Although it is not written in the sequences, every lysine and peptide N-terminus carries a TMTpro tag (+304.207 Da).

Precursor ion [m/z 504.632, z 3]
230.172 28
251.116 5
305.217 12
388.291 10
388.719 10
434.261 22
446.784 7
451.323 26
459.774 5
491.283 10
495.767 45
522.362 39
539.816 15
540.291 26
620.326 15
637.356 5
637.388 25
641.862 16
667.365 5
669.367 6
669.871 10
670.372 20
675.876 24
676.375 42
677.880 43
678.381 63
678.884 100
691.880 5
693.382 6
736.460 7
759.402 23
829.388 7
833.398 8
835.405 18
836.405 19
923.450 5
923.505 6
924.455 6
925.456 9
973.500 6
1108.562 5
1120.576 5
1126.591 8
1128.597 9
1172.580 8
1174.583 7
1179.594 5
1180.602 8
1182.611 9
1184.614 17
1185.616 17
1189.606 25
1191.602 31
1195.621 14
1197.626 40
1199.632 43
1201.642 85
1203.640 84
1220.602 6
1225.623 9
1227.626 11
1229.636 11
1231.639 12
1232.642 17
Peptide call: EGERVDAK, 99%
Matched intensity: 21%
Backbone bonds with an ion: 7 of 7
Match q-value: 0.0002
Neutral mass: 1510.874 Da
Residues whose order the peaks leave open: none
Peaks accounted for: 451.323 y1; 522.362 y2; 637.388 y3; 736.460 y4; 446.784 y5++; 539.816 y7++; 434.261 b1; 491.283 b2; 620.326 b3; 388.719 b4++; 495.767 b6++; 759.402 b4-NH3; 973.500 b6-NH3; 305.217 tag ion

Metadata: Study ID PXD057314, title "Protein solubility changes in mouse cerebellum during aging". The material is from Mus musculus. Experimental condition: run type: fraction series; material: cerebellum; fraction: 42. Proteins were cut into peptides with trypsin. Fragmentation was carried out by HCD, with Orbitrap Exploris 480 as the instrument.